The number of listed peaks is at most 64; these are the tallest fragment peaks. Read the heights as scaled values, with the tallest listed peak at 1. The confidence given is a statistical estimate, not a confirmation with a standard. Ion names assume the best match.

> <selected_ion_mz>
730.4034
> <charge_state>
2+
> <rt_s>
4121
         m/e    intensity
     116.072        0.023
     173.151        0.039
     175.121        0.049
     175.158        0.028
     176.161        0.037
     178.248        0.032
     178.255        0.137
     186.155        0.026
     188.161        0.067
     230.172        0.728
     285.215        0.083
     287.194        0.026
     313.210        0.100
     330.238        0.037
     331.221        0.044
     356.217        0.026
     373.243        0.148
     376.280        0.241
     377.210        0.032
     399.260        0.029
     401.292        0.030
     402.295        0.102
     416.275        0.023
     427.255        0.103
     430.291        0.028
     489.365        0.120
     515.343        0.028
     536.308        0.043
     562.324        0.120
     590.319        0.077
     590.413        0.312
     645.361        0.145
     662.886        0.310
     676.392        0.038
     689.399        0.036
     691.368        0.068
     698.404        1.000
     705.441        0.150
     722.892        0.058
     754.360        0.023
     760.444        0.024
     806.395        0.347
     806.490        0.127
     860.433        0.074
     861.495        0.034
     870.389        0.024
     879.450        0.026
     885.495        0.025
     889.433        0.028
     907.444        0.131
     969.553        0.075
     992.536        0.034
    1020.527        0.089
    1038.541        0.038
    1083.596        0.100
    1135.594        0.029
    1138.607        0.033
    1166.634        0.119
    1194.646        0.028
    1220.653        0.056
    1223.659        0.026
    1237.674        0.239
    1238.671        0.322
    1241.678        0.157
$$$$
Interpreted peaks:
376.280: y1+ +K[TMT6plex]
489.365: y2+ +L
590.413: y3+ +T
705.441: y4+ +D
806.490: y5+ +T
969.553: y6+ +Y
1083.596: y7+ +N
377.210: b1+ +[TMT6plex]-M[Oxidation]
870.389: b5+
427.255: b2-CH4SO+
590.319: b3-CH4SO+
691.368: b4-CH4SO+
806.395: b5-CH4SO+
907.444: b6-CH4SO+
1020.527: b7-CH4SO+
698.404: p-CH4SO++
230.172: intact tag
Possible peptides:
* [TMT6plex]-M[Oxidation]NYTDTLK[TMT6plex]: 99%
Mods: a TMT 6/10/11-plex tag on the N-terminus, oxidation on M1 and a TMT 6/10/11-plex tag on K8
Molecular formula: C58[13C]8H108N12[15N]2O20S
Mass error: +8.8 ppm
Intensity explained: 54%
Backbone bonds with an ion: 7 of 7
Protein match: AAA ATPase (Dhaf_2042, B8FRU1)
Protein's organism: Desulfitobacterium hafniense
Measured neutral mass: 1458.792 Da
Order not fixed by the main ion series: none

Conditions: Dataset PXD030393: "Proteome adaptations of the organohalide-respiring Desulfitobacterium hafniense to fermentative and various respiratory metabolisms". The sample was prepared from Desulfitobacterium hafniense DCB-2. Sample details: strain: DCB-2; material: cells; extract: OFF-Gel peptide fraction; fraction: 06. Proteolysis: trypsin. Fragmentation by HCD; spectra measured on Orbitrap Fusion Lumos.